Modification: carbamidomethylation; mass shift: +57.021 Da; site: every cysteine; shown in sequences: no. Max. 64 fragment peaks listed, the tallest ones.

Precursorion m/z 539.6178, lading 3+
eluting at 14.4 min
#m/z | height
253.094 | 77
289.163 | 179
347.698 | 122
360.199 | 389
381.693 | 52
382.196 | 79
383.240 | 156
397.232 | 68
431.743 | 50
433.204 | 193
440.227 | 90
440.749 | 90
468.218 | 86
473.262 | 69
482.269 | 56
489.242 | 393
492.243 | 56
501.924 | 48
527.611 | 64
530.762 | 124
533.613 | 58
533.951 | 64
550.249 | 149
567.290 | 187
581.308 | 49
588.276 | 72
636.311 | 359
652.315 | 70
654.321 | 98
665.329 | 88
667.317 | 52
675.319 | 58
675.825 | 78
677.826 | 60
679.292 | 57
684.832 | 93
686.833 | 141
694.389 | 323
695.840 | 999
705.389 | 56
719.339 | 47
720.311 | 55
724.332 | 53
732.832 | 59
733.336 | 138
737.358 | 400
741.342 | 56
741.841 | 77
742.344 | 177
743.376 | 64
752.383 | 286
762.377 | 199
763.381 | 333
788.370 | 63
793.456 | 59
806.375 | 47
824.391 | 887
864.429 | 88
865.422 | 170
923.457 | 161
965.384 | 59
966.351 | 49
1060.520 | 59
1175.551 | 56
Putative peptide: LLSKDHVSTFEAGGR
Confidence: 99%
Modified residues: none
Calculated monoisotopic mass: 1615.8318 Da
Precursor error: -0.2 ppm
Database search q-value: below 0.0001
Protein match: Fumarate hydratase class I (fumB, Q1D7K8)
Protein positions: 45-59
Protein's organism: Myxococcus xanthus
Precursor neutral mass: 1615.832 Da
Residues whose order the peaks leave open: S3-K4, G13-R15
Marked peaks: 289.163 (y3) | 360.199 (y4) | 489.242 (y5) | 636.311 (y6) | 737.358 (y7) | 824.391 (y8) | 923.457 (y9) | 1060.520 (y10) | 530.762 (y10^2) | 1175.551 (y11) | 588.276 (y11^2) | 695.840 (y13^2) | 752.383 (y14^2) | 501.924 (y14^3) | 694.389 (b6) | 347.698 (b6^2) | 793.456 (b7) | 397.232 (b7^2) | 440.749 (b8^2) | 806.375 (y8-18) | 686.833 (y13-18^2) | 743.376 (y14-18^2) | 431.743 (b8-18^2) | 482.269 (b9-18^2) | 533.613 (precursor-18^3) | 253.094 (internal-DH) | 468.218 (internal-SKDH) | 533.951 (precursor-18^3+i)

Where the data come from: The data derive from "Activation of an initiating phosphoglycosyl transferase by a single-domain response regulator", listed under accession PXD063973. The sample was taken from Myxococcus xanthus DK 1622. Recorded for this sample: strain: DK1622 background; material: cells. The peptides come from proteins digested with trypsin. The measurements used Orbitrap Exploris 480 as the mass spectrometer and HCD for fragmentation.